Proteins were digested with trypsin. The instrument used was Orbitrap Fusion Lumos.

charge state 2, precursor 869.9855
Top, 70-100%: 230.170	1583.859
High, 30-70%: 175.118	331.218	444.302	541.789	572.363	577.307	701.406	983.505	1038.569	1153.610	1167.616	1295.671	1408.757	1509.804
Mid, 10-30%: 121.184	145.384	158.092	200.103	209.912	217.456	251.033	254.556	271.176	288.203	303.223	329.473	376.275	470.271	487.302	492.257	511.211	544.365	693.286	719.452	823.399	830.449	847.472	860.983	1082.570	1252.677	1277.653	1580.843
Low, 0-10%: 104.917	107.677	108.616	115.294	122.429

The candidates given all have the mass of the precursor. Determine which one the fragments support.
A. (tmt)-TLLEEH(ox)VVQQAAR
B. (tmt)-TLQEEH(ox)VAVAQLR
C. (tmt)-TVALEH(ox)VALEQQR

The answer is B, (tmt)-TLQEEH(ox)VAVAQLR.

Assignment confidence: 0.90
Matched peaks: 175.118 y1 | 288.203 y2 | 487.302 y4 | 1038.569 y9 | 1167.616 y10 | 1295.671 y11 | 1408.757 y12 | 331.218 b1 | 444.302 b2 | 572.363 b3 | 701.406 b4 | 830.449 b5 | 983.505 b6 | 492.257 b6^2+ | 1082.570 b7 | 541.789 b7^2+ | 1153.610 b8 | 577.307 b8^2+ | 1252.677 b9 | 158.092 y1-NH3 | 271.176 y2-NH3 | 470.271 y4-NH3 | 1277.653 y11-H2O | 303.223 a1 | 544.365 a3 | 860.983 parent-H2O^2+ | 200.103 internal AQ | 230.170 tag ion